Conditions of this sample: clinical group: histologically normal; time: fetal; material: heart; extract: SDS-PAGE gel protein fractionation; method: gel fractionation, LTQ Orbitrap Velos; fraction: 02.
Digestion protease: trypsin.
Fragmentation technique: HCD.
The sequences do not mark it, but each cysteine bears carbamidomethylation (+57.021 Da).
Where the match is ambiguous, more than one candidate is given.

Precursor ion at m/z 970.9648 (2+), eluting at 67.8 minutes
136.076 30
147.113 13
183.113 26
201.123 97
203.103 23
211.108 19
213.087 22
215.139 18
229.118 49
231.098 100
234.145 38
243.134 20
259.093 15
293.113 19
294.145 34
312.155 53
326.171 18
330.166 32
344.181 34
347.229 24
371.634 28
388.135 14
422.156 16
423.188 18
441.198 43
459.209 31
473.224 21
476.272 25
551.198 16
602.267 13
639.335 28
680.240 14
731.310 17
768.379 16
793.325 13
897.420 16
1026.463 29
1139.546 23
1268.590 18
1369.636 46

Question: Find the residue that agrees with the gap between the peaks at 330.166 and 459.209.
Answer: They sit 129.043 apart, and that matches glutamate (E) (residue mass 129.043).

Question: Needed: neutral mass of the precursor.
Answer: 1939.915 Da; that is (m/z − 1.00728) times 2.

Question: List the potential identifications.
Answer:
* EVTEITEIEEEYEISK: confident

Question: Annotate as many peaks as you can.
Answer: {"136.076": "Imm-Y", "147.113": "y1", "201.123": "a2", "203.103": "TE-CO internal", "211.108": "b2-H2O", "213.087": "TE-H2O internal", "215.139": "IT internal", "229.118": "b2", "231.098": "TE internal", "234.145": "y2", "243.134": "EI internal", "259.093": "EE internal", "293.113": "EY internal", "312.155": "b3-H2O", "326.171": "TEI-H2O internal", "330.166": "b3", "344.181": "TEI internal", "347.229": "y3", "388.135": "EEE internal", "422.156": "EEY internal", "441.198": "b4-H2O", "459.209": "b4", "473.224": "EITE internal", "476.272": "y4", "551.198": "EEEY internal", "639.335": "y5", "768.379": "y6", "897.420": "y7", "1026.463": "y8", "1139.546": "y9", "1268.590": "y10", "1369.636": "y11"}